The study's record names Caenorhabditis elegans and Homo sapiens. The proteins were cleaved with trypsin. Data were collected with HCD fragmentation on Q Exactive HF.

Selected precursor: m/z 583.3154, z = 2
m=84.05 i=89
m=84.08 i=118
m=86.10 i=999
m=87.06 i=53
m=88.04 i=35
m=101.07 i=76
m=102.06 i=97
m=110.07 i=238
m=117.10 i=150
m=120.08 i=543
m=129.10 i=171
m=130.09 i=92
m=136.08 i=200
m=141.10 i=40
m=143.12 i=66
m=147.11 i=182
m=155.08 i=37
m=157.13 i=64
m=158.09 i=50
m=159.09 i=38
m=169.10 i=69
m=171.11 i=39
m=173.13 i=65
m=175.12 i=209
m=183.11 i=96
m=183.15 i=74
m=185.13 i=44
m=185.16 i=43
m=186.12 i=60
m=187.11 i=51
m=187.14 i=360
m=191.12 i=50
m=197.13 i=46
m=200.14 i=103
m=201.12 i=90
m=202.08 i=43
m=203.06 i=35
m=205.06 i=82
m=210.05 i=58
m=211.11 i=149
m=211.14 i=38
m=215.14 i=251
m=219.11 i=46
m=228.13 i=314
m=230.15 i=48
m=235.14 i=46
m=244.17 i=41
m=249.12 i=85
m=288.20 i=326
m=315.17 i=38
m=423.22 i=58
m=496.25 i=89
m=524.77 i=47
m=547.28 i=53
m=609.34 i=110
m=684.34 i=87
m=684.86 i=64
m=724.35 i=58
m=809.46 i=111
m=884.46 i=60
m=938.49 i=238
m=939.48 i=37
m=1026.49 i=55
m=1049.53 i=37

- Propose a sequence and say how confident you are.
  VQESIISSFR
Est. probability: 0.99

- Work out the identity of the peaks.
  [(84.05, "imm E-H2O"), (86.10, "imm L/I"), (101.07, "imm Q"), (102.06, "imm E"), (120.08, "imm F"), (158.09, "y(1)-NH3+"), (173.13, "int SI-CO"), (175.12, "y(1)+"), (183.11, "int SI-H2O"), (200.14, "a(2)+"), (201.12, "int SI"), (211.11, "b(2)-NH3+"), (228.13, "b(2)+"), (496.25, "y(4)+"), (524.77, "y(9)-H2O++"), (609.34, "y(5)+"), (809.46, "y(7)+"), (938.49, "y(8)+"), (1049.53, "y(9)-NH3+")]